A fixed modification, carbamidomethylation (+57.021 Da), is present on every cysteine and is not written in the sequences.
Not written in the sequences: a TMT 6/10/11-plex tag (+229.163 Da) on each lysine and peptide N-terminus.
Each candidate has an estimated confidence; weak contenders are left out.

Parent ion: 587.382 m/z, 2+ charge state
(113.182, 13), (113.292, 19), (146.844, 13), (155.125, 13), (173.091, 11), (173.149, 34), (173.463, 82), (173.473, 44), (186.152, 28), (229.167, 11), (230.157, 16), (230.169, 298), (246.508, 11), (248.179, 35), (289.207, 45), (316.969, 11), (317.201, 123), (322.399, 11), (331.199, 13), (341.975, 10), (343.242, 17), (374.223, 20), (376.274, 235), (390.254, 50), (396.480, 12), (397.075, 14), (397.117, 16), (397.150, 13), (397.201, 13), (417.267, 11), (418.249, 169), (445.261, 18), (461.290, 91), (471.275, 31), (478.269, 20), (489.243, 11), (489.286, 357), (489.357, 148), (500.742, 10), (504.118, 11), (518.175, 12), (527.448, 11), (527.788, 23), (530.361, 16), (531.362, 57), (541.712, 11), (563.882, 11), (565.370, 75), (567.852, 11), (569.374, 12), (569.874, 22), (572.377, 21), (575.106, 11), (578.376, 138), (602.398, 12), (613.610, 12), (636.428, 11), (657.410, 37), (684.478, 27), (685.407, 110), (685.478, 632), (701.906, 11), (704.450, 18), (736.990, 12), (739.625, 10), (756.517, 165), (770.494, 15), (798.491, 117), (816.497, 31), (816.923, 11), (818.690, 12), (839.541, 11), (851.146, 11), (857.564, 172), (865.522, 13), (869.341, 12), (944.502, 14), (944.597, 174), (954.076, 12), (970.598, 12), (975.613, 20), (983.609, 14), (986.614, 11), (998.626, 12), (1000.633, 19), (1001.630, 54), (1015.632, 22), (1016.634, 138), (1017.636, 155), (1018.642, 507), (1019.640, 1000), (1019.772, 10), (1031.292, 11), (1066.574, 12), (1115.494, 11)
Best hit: STAPVLK
Assignment confidence: 0.95
Calculated monoisotopic mass: 1172.7535 Da | Intensity explained: 48% | Cleavages seen: 5 of 6 | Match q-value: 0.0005 | Source protein: nitric oxide dioxygenase (CTHT_0019520, G0S336) | Taxon: Chaetomium thermophilum | Order not fixed by the main ion series: P4-V5
Fragment ions: 173.091 TA internal | 230.169 cleaved tag | 289.207 a1 | 317.201 b1 | 343.242 y4++ | 376.274 y1 | 390.254 a2 | 418.249 b2 | 461.290 a3 | 471.275 b3-H2O | 489.286 b3 | 489.357 y2 | 578.376 prec-H2O++ | 657.410 a5 | 685.407 b5 | 685.478 y4 | 756.517 y5 | 770.494 a6 | 798.491 b6 | 857.564 y6

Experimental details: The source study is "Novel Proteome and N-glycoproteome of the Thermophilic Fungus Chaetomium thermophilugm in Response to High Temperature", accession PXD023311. Organism of origin: Thermochaetoides thermophila. Sample conditions: strain: CGMCC 3.17990; material: mycelium; medium: CCM medium; time: 3 days growth; temperature: 30, 50 and 55 °C mixed in one TMT set; fraction: 16. Enzymatic digestion was performed using trypsin. Acquired on Q Exactive Plus with HCD.